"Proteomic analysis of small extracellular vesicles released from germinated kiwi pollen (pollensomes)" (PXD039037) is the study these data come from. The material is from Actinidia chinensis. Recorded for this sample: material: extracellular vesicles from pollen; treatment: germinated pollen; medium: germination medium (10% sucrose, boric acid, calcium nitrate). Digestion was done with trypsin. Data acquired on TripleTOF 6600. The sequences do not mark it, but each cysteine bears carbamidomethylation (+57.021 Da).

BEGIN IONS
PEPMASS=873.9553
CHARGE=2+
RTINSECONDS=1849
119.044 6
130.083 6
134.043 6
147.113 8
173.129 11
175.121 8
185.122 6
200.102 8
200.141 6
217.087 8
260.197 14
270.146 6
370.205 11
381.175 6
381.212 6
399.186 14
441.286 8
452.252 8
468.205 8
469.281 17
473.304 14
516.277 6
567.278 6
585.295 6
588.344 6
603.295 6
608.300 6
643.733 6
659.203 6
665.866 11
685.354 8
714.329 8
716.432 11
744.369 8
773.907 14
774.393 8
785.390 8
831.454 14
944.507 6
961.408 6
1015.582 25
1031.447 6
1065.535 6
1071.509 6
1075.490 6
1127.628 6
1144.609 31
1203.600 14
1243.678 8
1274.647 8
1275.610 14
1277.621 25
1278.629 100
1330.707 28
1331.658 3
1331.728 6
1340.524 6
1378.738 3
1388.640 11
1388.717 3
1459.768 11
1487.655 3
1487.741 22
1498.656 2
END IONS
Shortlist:
1. SLSESVEALDKDNVLK (high)
Monoisotopic mass: 1745.9047 Da
Mass error: -5.0 ppm
Matched intensity: 42%
Cleavages seen: 13 of 15
Taxon: Actinidia chinensis
Observed mass: 1745.896 Da
Order not fixed by the main ion series: S1-L2, A8-L9
Fragment assignments: 147.113 is y1; 260.197 is y2; 473.304 is y4; 588.344 is y5; 716.432 is y6; 831.454 is y7; 1015.582 is y9; 1144.609 is y10; 1243.678 is y11; 1330.707 is y12; 665.866 is y12^2; 1459.768 is y13; 773.907 is y14^2; 603.295 is b6; 1388.640 is b13; 1487.741 is b14; 744.369 is b14^2; 270.146 is b3-18; 399.186 is b4-18; 585.295 is b6-18; 714.329 is b7-18; 173.129 is a2